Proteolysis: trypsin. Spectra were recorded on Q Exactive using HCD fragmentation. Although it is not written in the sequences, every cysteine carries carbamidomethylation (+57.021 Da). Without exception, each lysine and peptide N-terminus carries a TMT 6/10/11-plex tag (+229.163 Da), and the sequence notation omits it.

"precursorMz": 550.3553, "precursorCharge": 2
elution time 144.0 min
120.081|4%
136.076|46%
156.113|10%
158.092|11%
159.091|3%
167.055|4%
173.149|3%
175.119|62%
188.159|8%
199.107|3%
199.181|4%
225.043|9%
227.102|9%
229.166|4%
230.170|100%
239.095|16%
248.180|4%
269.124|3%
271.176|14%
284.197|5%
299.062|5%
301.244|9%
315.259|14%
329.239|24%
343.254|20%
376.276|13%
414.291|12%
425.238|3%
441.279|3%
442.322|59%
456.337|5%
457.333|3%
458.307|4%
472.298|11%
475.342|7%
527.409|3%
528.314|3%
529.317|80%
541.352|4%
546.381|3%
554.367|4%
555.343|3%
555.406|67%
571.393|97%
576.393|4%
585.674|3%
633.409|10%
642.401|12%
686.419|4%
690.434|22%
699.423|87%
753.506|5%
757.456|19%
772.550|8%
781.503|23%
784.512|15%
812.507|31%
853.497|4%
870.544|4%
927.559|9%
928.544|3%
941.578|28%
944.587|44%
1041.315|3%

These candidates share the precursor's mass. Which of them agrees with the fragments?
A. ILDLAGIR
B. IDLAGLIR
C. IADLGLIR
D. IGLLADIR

Answer: C

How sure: near certain, 99%
What each peak is:
175.12 → y1+
458.31 → y4+
571.39 → y5+
686.42 → y6+
757.46 → y7+
343.25 → b1+
414.29 → b2+
529.32 → b3+
642.40 → b4+
699.42 → b5+
812.51 → b6+
158.09 → y1-NH3+
271.18 → y2-NH3+
441.28 → y4-NH3+
554.37 → y5-NH3+
315.26 → a1+
784.51 → a6+
541.35 → precursor-H2O++
284.20 → int(LGL)
230.17 → tag ion